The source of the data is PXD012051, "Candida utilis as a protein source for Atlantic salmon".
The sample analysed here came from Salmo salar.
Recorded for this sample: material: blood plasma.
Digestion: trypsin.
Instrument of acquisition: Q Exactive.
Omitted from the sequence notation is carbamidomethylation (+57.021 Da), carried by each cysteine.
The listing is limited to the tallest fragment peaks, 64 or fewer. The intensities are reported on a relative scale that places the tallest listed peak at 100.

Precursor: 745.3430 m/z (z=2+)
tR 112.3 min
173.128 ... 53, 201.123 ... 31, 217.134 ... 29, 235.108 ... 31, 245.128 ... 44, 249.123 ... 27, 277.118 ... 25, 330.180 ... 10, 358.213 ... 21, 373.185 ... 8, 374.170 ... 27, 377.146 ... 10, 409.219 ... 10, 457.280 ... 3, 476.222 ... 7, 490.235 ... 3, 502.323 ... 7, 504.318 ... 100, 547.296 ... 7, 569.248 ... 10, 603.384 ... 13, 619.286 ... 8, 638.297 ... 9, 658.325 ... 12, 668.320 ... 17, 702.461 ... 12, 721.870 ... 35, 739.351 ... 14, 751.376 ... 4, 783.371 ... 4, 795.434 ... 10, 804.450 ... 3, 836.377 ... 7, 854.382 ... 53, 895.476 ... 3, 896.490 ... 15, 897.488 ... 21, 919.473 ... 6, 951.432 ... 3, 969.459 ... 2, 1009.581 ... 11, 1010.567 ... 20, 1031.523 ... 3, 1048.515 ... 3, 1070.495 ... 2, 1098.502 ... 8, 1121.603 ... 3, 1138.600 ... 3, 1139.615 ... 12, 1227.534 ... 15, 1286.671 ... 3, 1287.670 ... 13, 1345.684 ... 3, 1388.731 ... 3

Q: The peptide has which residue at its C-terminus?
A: Leucine or isoleucine (L/I)

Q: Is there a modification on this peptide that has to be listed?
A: No, nothing to report.

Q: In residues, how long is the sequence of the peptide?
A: The peptide has 13 residues.

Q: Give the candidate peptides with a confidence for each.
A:
#1 THGICVADPFEMI: 99%

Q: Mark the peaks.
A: y3-H2O (374.170); b4 (409.219); b9 2+ (476.222); b5 (569.248); b6 (668.320); b7 (739.351); b8-H2O (836.377); b8 (854.382); b9 (951.432); b10 (1098.502); b11 (1227.534)